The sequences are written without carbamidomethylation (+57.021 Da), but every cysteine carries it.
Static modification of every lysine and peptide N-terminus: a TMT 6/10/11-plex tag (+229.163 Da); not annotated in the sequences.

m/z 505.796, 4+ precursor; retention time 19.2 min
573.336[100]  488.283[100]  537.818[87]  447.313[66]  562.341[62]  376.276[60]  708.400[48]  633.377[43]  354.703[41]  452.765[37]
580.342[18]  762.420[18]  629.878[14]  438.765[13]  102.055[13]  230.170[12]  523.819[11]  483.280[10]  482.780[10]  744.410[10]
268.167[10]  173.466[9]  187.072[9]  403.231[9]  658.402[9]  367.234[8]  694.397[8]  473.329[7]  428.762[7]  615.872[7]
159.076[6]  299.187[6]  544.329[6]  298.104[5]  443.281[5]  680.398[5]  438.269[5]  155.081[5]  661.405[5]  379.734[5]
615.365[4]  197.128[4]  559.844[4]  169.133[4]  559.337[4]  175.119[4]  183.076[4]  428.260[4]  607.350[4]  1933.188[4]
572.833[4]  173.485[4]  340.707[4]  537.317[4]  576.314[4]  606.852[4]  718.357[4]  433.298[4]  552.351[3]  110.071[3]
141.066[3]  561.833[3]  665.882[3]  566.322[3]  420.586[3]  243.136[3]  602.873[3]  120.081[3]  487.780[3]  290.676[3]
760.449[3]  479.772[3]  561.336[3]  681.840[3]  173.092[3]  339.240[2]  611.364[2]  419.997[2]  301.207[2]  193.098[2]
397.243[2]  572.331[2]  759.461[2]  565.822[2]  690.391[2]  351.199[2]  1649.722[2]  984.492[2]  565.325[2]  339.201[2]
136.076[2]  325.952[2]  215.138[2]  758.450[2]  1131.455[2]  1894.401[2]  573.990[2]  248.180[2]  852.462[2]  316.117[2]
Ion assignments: 573.336 -> b10^2, 488.283 -> b8^2, 537.818 -> b9^2, 447.313 -> y2, 562.341 -> y3, 376.276 -> y1, 708.400 -> b5, 633.377 -> y4, 354.703 -> b5^2, 452.765 -> b7^2, 580.342 -> b4, 762.420 -> y5, 629.878 -> b11^2, 102.055 -> immonium E, 230.170 -> intact tag, 744.410 -> y5-H2O, 268.167 -> int(PVA), 187.072 -> int(AD), 403.231 -> b6^2, 367.234 -> int(PVAV), 694.397 -> b12^2, 159.076 -> int(AD-CO), 544.329 -> y3-H2O, 443.281 -> b3, 438.269 -> int(PVAVA), 615.365 -> y4-H2O, 197.128 -> int(PV), 169.133 -> int(PV-CO), 110.071 -> immonium H, 243.136 -> int(IE), 290.676 -> b4^2, 479.772 -> b8-NH3^2, 301.207 -> b1, 690.391 -> b5-H2O, 215.138 -> int(IE-CO), 573.990 -> y15^3
Peptide candidates: {"AAAHQPVAVAIEADAK": "99%"}
Chemical formula: C84[13C]8H152N22[15N]2O26
Calculated monoisotopic mass: 2019.1519 Da
Cleavages seen: 14 of 15
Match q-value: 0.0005
Observed mass: 2019.155 Da

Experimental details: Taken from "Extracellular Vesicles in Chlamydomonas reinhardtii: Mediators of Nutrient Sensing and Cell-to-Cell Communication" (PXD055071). This one is from Chlamydomonas reinhardtii. Cells grown in TAP or nitrogen-free TAP under continuous light at 25 °C; extracellular vesicles isolated from culture medium and proteins analysed by LC-MS/MS on an Orbitrap Fusion. Recorded for this sample: material: extracellular vesicles from culture medium. Digestion enzyme: trypsin. Instrument = Orbitrap Fusion; fragmentation = HCD.